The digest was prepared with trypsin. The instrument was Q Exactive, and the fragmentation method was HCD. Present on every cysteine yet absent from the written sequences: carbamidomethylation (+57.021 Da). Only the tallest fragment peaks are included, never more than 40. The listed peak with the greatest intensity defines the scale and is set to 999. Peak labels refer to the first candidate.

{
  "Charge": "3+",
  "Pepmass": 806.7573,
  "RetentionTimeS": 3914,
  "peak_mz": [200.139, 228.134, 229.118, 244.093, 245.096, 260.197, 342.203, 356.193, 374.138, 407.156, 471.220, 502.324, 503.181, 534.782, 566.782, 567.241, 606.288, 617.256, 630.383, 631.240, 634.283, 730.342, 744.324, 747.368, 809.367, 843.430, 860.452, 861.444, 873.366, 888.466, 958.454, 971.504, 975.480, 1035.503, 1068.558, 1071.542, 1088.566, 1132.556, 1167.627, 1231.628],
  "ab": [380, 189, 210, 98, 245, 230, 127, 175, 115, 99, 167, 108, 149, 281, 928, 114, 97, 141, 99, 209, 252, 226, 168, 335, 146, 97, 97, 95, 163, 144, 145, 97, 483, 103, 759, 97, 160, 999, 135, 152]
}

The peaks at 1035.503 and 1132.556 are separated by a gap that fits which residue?
The spacing of 97.053 matches proline (P), whose residue mass is 97.053.

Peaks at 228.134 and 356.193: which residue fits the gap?
Gap: 128.059 | Match: glutamine (Q) | Residue mass: 128.059

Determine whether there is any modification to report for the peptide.
Yes. What should be reported: oxidation on M13.

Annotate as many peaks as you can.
{"260.197": "y2 +IK", "502.324": "y4 +IE", "630.383": "y5 +Q", "888.466": "y7 +EE", "1035.503": "y8 +M[Oxidation]", "1132.556": "y9 +P", "566.782": "y9²⁺", "1231.628": "y10 +V", "228.134": "b2 +NL", "356.193": "b3 +Q", "471.220": "b4 +D", "634.283": "b5 +Y", "747.368": "b6 +I", "860.452": "b7 +L", "975.480": "b8 +D", "1088.566": "b9 +I", "971.504": "y8-CH4SO", "1068.558": "y9-CH4SO", "534.782": "y9-CH4SO²⁺", "1167.627": "y10-CH4SO", "617.256": "b5-NH3", "730.342": "b6-NH3", "843.430": "b7-NH3", "958.454": "b8-NH3", "1071.542": "b9-NH3", "200.139": "a2", "606.288": "a5", "229.118": "internal LD", "244.093": "internal QD", "245.096": "internal PM[Oxidation]", "342.203": "internal ILD", "374.138": "internal PM[Oxidation]E", "407.156": "internal QDY", "503.181": "internal PM[Oxidation]EE", "631.240": "internal PM[Oxidation]EEQ", "744.324": "internal PM[Oxidation]EEQI"}

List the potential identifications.
  NLQDYILDIVVPM[Oxidation]EEQIEIK (secure, 99%)

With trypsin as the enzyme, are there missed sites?
No.

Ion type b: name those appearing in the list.
b2, b3, b4, b5, b6, b7, b8 and b9.

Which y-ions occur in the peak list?
y2, y4, y5, y7, y8, y9 and y10.